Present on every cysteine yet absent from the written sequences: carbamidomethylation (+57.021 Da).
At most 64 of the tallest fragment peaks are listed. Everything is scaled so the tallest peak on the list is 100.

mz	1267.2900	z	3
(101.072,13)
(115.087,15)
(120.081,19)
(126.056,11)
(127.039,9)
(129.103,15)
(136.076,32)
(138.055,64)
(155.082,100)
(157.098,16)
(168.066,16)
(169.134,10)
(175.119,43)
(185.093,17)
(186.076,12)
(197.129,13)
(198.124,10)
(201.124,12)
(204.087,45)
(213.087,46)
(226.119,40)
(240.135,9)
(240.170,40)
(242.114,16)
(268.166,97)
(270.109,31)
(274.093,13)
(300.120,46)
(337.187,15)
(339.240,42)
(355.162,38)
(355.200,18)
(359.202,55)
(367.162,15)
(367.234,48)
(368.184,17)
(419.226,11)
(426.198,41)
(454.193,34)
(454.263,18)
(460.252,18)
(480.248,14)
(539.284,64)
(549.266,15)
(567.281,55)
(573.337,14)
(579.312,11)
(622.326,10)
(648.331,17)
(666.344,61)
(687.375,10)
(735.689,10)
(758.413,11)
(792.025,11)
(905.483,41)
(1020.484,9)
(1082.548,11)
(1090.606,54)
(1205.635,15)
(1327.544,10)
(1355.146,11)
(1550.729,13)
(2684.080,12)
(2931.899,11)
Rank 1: SPDPGIVPQEAPVGNSLSELSEENFDGKFANLTPSR as its M+1 isotope (85%)
Modifications: none
Chemical formula: C165H256N44O59
Calculated monoisotopic mass: 3797.8384 Da
Explained intensity: 55%
Bond coverage: 15 of 35
Protein match: Protein transport protein Sec16A (SEC16A, O15027)
Location: 2022-2057
Protein's organism: Homo sapiens
Order taken from the database: S1-P2, P4-G5, P8-E10, A11-F25, G27-K28, P34-S35
Identified fragments: 175.119 y1 +R, 359.202 y3 +PS, 460.252 y4 +T, 573.337 y5 +L, 687.375 y6 +N, 758.413 y7 +A, 905.483 y8 +F, 1090.606 y10 +GK, 1205.635 y11 +D, 185.093 b2 +SP, 300.120 b3 +D, 454.193 b5 +PG, 567.281 b6 +I, 666.344 b7 +V, 1020.484 b10 +PQE, 549.266 b6-H2O, 648.331 b7-H2O, 157.098 a2, 426.198 a5, 539.284 a6, 268.166 int. PGI, 270.109 int. DPG, 355.162 int. PQE, 367.162 int. PDPG, 367.234 int. PGIV, 480.248 int. PDPGI, 579.312 int. PDPGIV, 101.072 immonium Q, 120.081 immonium F

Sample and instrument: Derived from Homo sapiens. Sample details: strain: HUVEC (primary human umbilical vein endothelial cells); material: endothelial cells; treatment: interleukin 1-beta; extract: cytoplasmic fraction; method: Q Exactive, data-dependent acquisition, label-free. Proteins were proteolysed with trypsin. Fragmentation type: HCD.